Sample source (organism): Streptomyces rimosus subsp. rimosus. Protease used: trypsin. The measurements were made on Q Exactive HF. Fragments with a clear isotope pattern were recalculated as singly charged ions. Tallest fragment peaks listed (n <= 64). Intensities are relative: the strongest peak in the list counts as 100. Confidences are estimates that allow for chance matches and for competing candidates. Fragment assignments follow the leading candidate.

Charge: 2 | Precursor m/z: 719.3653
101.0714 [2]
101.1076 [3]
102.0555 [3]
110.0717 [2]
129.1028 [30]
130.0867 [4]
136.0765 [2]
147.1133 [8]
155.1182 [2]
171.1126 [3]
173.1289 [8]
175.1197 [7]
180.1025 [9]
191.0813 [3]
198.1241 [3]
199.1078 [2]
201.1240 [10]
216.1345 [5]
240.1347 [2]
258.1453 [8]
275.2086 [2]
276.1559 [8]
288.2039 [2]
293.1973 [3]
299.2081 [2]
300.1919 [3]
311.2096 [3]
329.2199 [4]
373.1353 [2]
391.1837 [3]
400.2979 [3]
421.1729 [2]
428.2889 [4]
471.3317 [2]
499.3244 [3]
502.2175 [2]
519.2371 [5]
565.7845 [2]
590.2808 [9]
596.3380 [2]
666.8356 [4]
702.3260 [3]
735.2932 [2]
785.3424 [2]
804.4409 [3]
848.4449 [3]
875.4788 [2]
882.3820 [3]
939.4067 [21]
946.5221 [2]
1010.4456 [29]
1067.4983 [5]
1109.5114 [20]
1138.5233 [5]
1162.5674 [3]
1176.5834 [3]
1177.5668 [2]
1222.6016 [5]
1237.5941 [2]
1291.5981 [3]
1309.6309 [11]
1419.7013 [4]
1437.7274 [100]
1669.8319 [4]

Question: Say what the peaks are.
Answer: 147.1133 = y1, 276.1559 = y2, 391.1837 = y3, 519.2371 = y4, 590.2808 = y5, 882.3820 = y7, 939.4067 = y8, 1010.4456 = y9, 1109.5114 = y10, 1222.6016 = y11, 1309.6309 = y12, 216.1345 = b2, 329.2199 = b3, 428.2889 = b4, 499.3244 = b5, 848.4449 = b8, 1162.5674 = b11, 129.1028 = y1-H2O, 130.0867 = y1-NH3, 258.1453 = y2-H2O, 502.2175 = y4-NH3, 198.1241 = b2-H2O, 199.1078 = b2-NH3, 311.2096 = b3-H2O, 101.1076 = a1, 471.3317 = a5, 1437.7274 = precursor, 171.1126 = internal VA, 173.1289 = internal SI-CO, 201.1240 = internal SI, 300.1919 = internal SIV, 373.1353 = internal QDE, 421.1729 = internal AGYE, 101.0714 = immonium Q, 102.0555 = immonium E, 136.0765 = immonium Y

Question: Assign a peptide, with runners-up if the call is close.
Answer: KSIVAGYEAQDEK
Probability: 0.99

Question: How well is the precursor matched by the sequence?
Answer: The deviation from the calculated m/z of 719.3646 is +0.9 ppm.